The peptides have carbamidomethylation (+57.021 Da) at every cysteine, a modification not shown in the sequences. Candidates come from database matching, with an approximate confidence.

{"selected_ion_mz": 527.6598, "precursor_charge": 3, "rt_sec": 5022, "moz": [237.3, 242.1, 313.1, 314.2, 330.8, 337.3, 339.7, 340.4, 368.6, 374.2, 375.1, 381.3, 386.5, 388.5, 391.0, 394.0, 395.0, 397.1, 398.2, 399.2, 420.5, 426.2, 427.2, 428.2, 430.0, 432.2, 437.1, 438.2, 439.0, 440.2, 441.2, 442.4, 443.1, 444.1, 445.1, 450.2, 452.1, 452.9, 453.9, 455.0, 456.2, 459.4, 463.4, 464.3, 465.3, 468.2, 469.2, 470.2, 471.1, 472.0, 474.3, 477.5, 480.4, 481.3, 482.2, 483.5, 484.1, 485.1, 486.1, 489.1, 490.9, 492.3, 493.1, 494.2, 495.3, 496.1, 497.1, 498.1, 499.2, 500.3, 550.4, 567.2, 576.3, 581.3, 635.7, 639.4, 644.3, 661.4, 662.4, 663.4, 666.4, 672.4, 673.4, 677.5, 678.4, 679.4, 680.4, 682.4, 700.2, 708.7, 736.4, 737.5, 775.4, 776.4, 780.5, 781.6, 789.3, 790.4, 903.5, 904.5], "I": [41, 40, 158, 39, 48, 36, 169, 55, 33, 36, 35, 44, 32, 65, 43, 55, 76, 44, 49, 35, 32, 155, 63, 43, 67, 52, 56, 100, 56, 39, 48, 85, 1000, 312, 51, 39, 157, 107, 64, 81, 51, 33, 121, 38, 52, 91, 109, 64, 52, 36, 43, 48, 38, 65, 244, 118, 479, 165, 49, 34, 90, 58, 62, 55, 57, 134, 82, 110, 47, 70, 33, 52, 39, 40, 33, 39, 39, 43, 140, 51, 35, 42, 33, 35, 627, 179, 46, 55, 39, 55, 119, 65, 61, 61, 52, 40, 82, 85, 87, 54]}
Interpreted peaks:
339.7	y6++
381.3	y3+
443.1	b8-H2O++
482.2	y4+
581.3	y5+
662.4	b6+
663.4	b6+ M+1
678.4	y6+
679.4	y6+ M+1
775.4	b7+
903.5	b8+
904.5	b8+ M+1
Top hit: SSK(+4.03)ELLLQPVTISR(+6.02)
Est. probability: 60%
Other possibilities: other (prob. 40%)

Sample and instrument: This sample is of Homo sapiens origin. The sample: strain: RPE-1; material: cell lysate; extract: GFP nanotrap immunoprecipitation; silac channels: GFP (light), GFP-SNX3 (medium), GFP-SNX12 (heavy). The protease used was trypsin. Mass spectrometer: LTQ Orbitrap Velos. Fragmentation method: CID. Fragment masses are of low resolution, good to about 0.5 m/z.